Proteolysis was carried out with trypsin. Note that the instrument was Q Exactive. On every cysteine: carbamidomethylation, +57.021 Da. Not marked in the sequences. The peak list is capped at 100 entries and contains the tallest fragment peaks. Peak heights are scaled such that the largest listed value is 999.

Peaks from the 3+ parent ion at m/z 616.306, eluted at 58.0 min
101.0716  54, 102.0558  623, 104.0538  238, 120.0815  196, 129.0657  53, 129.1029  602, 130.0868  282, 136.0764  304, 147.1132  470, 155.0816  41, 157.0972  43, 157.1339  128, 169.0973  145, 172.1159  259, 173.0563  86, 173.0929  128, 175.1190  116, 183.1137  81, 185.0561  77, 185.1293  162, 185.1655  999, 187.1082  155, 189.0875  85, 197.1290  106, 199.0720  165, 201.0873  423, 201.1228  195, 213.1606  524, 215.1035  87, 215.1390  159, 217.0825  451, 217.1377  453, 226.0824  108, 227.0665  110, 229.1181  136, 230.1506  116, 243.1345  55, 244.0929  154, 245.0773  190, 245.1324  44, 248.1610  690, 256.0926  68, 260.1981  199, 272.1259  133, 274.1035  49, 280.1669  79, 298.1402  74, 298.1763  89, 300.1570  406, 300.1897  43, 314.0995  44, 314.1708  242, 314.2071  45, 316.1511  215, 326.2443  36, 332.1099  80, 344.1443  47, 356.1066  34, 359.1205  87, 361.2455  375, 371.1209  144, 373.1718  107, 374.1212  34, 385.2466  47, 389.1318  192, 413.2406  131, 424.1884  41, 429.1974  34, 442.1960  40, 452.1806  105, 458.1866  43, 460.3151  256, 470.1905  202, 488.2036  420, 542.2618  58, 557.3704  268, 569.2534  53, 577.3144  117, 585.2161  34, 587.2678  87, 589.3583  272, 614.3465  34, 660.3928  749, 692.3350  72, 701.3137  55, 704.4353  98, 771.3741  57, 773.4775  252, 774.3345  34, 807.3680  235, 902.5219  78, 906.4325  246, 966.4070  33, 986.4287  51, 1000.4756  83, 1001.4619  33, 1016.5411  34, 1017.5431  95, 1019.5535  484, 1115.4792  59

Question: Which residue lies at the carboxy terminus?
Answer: Lysine, written K.

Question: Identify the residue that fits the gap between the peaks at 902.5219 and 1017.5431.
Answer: It works out to 115.0212, which fits aspartate (D) (residue mass 115.0269).

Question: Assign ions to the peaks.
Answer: imm E at 102.0558, a2+ at 129.1029, y1-NH3+ at 130.0868, y1+ at 147.1132, b2+ at 157.0972, y2-H2O+ at 230.1506, y2+ at 248.1610, int GDT-H2O at 256.0926, b3+ at 272.1259, int GDT at 274.1035, int TDV-H2O at 298.1402, int AEV at 300.1570, int DTD-H2O at 314.0995, int ELA at 314.1708, int VIT at 314.2071, int TDV at 316.1511, int DTD at 332.1099, int EDE-H2O at 356.1066, int NED at 359.1205, y3+ at 361.2455, b4+ at 373.1718, int EDE at 374.1212, int GDTD at 389.1318, int LAEV at 413.2406, int DELA at 429.1974, int DVNE at 458.1866, y4+ at 460.3151, b5-H2O+ at 470.1905, b5+ at 488.2036, b6-H2O+ at 569.2534, b6+ at 587.2678, y5+ at 589.3583, y6+ at 660.3928, b7+ at 701.3137, y7+ at 773.4775, y8+ at 902.5219, y9+ at 1017.5431

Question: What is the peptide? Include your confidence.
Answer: VGDTDVNEDELAEVITK
Assignment confidence: 99%
Not ruled out: none found

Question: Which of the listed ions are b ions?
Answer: b2, b3, b4, b5, b6 and b7.

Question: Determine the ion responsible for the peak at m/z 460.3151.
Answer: The identity of the m/z 460.3151 peak is y4+: the last 4 residues (VITK), charge 1+.

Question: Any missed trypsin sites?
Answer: None.